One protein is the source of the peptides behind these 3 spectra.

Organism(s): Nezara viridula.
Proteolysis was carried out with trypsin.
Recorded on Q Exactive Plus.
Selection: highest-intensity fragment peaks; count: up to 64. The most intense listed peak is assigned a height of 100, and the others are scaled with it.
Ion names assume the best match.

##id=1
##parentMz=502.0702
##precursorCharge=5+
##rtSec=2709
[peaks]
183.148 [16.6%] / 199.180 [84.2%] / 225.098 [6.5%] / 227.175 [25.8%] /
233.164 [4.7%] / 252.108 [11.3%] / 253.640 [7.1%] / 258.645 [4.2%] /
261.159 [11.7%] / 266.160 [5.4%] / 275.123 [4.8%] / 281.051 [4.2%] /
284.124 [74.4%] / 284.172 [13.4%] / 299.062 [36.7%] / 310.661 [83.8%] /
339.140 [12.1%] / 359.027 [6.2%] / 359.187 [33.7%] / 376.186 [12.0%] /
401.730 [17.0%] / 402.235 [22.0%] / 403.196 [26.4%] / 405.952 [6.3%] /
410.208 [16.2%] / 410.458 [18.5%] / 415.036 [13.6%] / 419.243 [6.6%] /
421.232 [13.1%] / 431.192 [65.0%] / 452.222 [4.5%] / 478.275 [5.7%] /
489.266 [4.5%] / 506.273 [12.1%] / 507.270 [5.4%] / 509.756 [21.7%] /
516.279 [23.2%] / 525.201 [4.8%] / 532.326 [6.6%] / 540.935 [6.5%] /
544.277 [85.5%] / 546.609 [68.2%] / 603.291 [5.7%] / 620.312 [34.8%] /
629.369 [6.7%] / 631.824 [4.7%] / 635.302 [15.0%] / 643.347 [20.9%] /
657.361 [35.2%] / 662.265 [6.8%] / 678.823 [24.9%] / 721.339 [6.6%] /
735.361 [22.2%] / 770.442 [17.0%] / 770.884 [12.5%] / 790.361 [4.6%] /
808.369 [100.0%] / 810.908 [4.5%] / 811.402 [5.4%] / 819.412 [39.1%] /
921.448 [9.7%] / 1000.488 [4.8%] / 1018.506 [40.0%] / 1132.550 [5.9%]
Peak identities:
- 284.172: y2+ +HK
- 421.232: y3+ +H
- 721.339: y6+ +GNE
- 808.369: y7+ +S
- 921.448: y8+ +I
- 1018.506: y9+ +P
- 509.756: y9++
- 1132.550: y10+ +N
- 635.302: y11++ +H
- 678.823: y12++ +S
- 735.361: y13++ +I
- 770.884: y14++ +A
- 819.412: y15++ +P
- 546.609: y15+++
- 227.175: b2+ +LI
- 657.361: b6+
- 770.442: b7+ +I
- 266.160: y2-H2O+
- 790.361: y7-H2O+
- 452.222: y8-H2O++
- 1000.488: y9-H2O+
- 199.180: a2+
- 629.369: a6+
- 225.098: SH internal
- 233.164: FI-CO internal
- 252.108: HN internal
- 261.159: FI internal
- 275.123: HH internal
- 284.124: PAD internal
- 339.140: SHN internal
- 376.186: DFI internal
- 431.192: PADF internal
- 506.273: PAISH internal
- 544.277: PADFI internal
- 620.312: PAISHN internal
- 643.347: PADFIV internal
Rank 1: LIPADFIVPAISHNPISGNEHHK, probability 99%

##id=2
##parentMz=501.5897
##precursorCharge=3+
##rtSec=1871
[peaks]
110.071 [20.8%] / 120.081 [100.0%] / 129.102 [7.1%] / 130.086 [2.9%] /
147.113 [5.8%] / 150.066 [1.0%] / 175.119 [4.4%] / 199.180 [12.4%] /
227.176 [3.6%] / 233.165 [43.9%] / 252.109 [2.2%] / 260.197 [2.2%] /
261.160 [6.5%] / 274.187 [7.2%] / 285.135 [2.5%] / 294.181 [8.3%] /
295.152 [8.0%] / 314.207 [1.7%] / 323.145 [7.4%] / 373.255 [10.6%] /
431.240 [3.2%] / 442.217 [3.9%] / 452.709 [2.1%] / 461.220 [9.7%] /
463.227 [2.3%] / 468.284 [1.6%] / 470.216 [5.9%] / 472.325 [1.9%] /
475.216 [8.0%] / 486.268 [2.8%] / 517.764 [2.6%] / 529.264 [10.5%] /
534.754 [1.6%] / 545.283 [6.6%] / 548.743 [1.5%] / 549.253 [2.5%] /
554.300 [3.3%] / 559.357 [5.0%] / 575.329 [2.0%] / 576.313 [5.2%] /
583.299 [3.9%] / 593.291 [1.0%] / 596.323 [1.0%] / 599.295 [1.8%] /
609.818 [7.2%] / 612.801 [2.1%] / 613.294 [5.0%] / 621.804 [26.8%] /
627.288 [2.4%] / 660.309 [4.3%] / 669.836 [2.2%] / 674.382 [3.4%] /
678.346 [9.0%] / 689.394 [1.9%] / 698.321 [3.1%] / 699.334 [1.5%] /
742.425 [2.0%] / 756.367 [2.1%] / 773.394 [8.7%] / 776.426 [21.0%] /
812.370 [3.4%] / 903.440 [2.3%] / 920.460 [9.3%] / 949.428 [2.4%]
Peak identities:
- 147.113: y1+ +K
- 294.181: y2+ +F
- 431.240: y3+ +H
- 545.283: y4+ +N
- 660.309: y5+ +D
- 773.394: y6+ +I
- 920.460: y7+ +F
- 529.264: y8++ +H
- 593.291: y10++ +GA
- 621.804: y11++ +G
- 678.346: y12++ +L
- 261.160: b2+ +FL
- 583.299: b6+
- 129.102: y1-H2O+
- 130.086: y1-NH3+
- 756.367: y6-NH3+
- 903.440: y7-NH3+
- 612.801: y11-H2O++
- 613.294: y11-NH3++
- 233.165: a2+
- 252.109: NH internal
- 285.135: HF internal
- 323.145: GGAH internal
- 110.071: immonium H
- 120.081: immonium F
Rank 1: FLGGAHFIDNHFK, probability 99%

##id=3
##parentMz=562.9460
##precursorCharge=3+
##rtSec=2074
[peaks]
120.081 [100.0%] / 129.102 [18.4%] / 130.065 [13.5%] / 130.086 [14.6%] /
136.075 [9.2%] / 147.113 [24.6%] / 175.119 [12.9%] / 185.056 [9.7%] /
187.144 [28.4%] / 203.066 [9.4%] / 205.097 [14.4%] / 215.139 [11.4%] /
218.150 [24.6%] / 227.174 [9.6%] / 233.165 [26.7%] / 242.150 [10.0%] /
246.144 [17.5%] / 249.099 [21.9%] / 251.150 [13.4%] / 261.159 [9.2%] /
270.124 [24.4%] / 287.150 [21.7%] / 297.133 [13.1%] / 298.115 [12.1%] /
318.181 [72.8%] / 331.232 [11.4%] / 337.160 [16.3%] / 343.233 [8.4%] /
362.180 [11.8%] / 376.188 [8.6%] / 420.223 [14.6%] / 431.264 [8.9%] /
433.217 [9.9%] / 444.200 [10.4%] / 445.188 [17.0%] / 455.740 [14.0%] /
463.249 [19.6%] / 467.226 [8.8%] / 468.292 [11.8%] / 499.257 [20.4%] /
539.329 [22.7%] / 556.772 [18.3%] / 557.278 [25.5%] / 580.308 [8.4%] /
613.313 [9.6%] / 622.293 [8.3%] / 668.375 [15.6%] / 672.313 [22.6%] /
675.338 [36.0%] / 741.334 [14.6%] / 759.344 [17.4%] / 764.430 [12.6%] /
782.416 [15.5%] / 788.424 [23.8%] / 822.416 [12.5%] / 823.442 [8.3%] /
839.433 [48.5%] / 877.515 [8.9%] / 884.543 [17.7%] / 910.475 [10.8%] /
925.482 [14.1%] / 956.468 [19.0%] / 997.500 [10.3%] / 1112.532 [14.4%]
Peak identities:
- 147.113: y1+ +K
- 218.150: y2+ +A
- 331.232: y3+ +I
- 468.292: y4+ +H
- 539.329: y5+ +A
- 668.375: y6+ +E
- 782.416: y7+ +N
- 839.433: y8+ +G
- 420.223: y8++
- 910.475: y9+ +A
- 455.740: y9++
- 997.500: y10+ +S
- 499.257: y10++
- 1112.532: y11+ +D
- 556.772: y11++
- 613.313: y12++ +L
- 129.102: y1-H2O+
- 130.086: y1-NH3+
- 822.416: y8-NH3+
- 297.133: b2-H2O+
- 298.115: b2-NH3+
- 444.200: b3-H2O+
- 445.188: b3-NH3+
- 672.313: b5-H2O+
- 759.344: b6-H2O+
- 287.150: a2+
- 185.056: DS-H2O internal
- 203.066: DS internal
- 233.165: FL-CO internal
- 251.150: HI internal
- 261.159: FL internal
- 376.188: FLD internal
- 120.081: immonium F
- 557.278: y11++ M+1
Rank 1: QWFLDSAGNEAHIAK, probability 99%

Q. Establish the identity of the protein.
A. Glucose-6-phosphate isomerase (NEZAVI_LOCUS11364, A0A9P0HHF3).

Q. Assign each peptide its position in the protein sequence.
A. QWFLDSAGNEAHIAK (255-269), FLGGAHFIDNHFK (324-336), LIPADFIVPAISHNPISGNEHHK (429-451).

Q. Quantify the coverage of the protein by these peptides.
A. The protein has 573 residues and they cover 51 of them (9%).